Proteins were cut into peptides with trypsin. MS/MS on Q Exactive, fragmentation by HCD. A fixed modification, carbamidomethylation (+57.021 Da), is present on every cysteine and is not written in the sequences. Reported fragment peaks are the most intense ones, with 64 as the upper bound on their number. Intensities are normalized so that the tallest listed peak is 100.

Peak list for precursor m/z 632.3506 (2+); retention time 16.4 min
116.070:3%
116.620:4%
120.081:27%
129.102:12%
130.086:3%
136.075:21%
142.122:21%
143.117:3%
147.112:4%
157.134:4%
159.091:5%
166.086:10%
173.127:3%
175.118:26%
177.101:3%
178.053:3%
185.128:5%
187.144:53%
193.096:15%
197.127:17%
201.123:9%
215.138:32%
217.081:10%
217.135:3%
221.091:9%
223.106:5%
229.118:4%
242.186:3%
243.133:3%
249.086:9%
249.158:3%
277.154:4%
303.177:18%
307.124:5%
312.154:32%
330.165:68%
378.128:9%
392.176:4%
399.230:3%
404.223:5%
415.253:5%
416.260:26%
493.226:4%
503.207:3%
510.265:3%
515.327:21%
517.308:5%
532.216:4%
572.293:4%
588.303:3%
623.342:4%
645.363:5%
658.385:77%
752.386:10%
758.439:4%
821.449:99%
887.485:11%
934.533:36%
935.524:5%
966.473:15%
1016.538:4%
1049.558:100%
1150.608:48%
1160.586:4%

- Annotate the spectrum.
  m/z 175.118: y1+
m/z 303.177: y2+
m/z 416.260: y3+
m/z 515.327: y4+
m/z 658.385: y5+
m/z 821.449: y6+
m/z 934.533: y7+
m/z 1049.558: y8+
m/z 1150.608: y9+
m/z 215.138: b2+
m/z 330.165: b3+
m/z 399.230: y3-NH3+
m/z 197.127: b2-H2O+
m/z 312.154: b3-H2O+
m/z 588.303: b5-H2O+
m/z 187.144: a2+
m/z 623.342: parent-H2O++
m/z 201.123: internal-DL-CO
m/z 217.081: internal-TD
m/z 229.118: internal-DL
m/z 243.133: internal-E(+14.02)V
m/z 249.158: internal-LY-CO
m/z 277.154: internal-LY
m/z 493.226: internal-TDLY
m/z 136.075: immonium Y

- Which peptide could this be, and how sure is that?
  ITDLYE(+14.02)VLQR
Chance of being right: 0.90

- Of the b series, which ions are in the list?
  b2 and b3.

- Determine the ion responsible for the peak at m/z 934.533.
  m/z 934.533: y7+, the last 7 residues (LYEVLQR), charge 1+.

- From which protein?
  Vacuolar proton translocating ATPase 100 kDa subunit (vatM, Q54E04, Dictyostelium discoideum), residues 279 to 288.